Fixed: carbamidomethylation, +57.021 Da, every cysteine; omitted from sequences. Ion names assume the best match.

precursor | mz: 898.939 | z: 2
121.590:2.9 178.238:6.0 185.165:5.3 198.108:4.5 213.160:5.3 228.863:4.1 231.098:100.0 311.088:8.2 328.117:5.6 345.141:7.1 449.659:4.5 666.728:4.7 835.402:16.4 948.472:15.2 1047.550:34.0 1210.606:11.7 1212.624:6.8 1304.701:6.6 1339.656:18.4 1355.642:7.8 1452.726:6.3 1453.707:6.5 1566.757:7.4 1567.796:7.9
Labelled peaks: 231.098 (y2); 345.141 (y3); 213.160 (b2); 835.402 (b8); 948.472 (b9); 1047.550 (b10); 1210.606 (b11); 1339.656 (b12); 1452.726 (b13); 1566.757 (b14); 328.117 (y3-NH3); 185.165 (a2)
What it could be:
- VLDSPDAHLVYELNPD | 0.99
Modifications: none; Chemical formula: C80H121N19O28; Intensity explained: 77%; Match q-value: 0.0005; Stretches of unproven order: V1-L2, D3-H8, P15-D16

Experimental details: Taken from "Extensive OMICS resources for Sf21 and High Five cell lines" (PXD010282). The study's record names Spodoptera frugiperda and Trichoplusia ni. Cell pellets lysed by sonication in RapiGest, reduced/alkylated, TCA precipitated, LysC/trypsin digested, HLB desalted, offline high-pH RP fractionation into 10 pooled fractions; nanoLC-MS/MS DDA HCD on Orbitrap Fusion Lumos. Sample conditions: strain: High Five; material: cells; extract: tryptic peptides, high pH reversed-phase prefractionated; method: MaxQuant Andromeda peak list, HCD FTMS. The enzyme used for digestion was trypsin. The software merged each recognised isotope cluster into one peak at charge 1.